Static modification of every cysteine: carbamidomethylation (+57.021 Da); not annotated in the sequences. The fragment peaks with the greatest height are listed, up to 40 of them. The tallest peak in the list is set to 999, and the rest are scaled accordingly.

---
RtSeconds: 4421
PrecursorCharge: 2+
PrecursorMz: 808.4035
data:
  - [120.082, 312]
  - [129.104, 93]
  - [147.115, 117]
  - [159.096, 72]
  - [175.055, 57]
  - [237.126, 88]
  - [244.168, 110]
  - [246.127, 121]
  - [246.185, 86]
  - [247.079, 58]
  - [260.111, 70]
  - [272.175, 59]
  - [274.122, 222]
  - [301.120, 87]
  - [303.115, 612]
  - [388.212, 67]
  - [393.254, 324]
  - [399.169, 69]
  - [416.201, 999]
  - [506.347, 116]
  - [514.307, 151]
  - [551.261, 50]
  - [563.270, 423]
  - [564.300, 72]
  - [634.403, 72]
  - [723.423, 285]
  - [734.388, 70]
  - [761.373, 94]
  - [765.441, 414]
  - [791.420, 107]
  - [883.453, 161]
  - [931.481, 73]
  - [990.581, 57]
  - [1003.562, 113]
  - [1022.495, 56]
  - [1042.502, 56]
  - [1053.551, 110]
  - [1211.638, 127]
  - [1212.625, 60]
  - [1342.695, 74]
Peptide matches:
1. SWMGTGLCPGPLSPR (probable)
PTMs: only the fixed ones | Formula: C70H110N20O20S2 | Backbone bonds with an ion: 6 of 14 | From protein: ATPase family AAA domain-containing protein 3B (ATAD3B, Q5T9A4) | Position in protein: 617-631 | Species: Homo sapiens | Measured neutral mass: 1614.792 Da | Cleavage: one end was not made by the enzyme
Peaks accounted for:
ion	m/z
y7	723.423
b2	274.122
y8	883.453
y12	1211.638
a2	246.127
y10	1053.551
Imm-W	159.096
y2	272.175

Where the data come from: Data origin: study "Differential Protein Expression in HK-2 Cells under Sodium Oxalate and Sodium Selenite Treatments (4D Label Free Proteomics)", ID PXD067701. Species of origin: Homo sapiens. The sample: strain: HK-2; material: cells; treatment: sodium oxalate. enzyme=trypsin. The instrument in this experiment was Q Exactive; ions were fragmented by HCD.